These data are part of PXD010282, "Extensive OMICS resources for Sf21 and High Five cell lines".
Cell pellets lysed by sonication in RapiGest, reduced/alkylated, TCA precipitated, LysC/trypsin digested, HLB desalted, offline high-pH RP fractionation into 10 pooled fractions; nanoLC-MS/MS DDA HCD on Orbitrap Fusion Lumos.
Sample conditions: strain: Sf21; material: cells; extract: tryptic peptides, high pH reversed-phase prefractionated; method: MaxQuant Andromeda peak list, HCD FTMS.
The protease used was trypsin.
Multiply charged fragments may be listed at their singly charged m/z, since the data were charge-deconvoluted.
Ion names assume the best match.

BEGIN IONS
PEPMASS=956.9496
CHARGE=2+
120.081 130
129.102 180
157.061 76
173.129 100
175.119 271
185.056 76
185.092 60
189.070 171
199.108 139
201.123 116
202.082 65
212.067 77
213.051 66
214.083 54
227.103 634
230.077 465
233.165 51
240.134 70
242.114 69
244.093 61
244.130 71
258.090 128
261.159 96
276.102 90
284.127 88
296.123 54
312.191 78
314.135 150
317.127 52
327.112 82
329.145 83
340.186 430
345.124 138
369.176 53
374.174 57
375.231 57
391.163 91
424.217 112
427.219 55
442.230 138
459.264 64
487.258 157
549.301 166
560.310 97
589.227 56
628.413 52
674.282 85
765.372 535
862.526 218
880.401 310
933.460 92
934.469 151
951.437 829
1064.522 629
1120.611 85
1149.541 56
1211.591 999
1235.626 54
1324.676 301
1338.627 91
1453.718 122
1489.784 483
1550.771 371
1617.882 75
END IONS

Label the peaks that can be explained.
120.081 -> Imm-F; 173.129 -> int(SI-CO); 175.119 -> y1; 185.092 -> int(SP); 189.070 -> b2; 199.108 -> int(PE-CO); 201.123 -> int(SI); 227.103 -> int(PE); 233.165 -> int(IF-CO); 258.090 -> b3-H2O; 261.159 -> int(IF); 276.102 -> b3; 296.123 -> int(SPE-H2O); 314.135 -> int(SPE); 329.145 -> int(GSSP); 340.186 -> int(PEI); 345.124 -> b4-H2O; 427.219 -> int(SPEI); 487.258 -> int(PEIF); 549.301 -> y5; 589.227 -> b6; 765.372 -> y7; 880.401 -> y8; 951.437 -> y9; 1064.522 -> y10; 1211.591 -> y11; 1324.676 -> y12; 1453.718 -> y13; 1550.771 -> y14

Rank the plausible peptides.
MGSSPEIFIADSESSSIR [99%]

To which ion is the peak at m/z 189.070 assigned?
That peak, m/z 189.070, is b2: the first 2 residues (MG), charge 1+.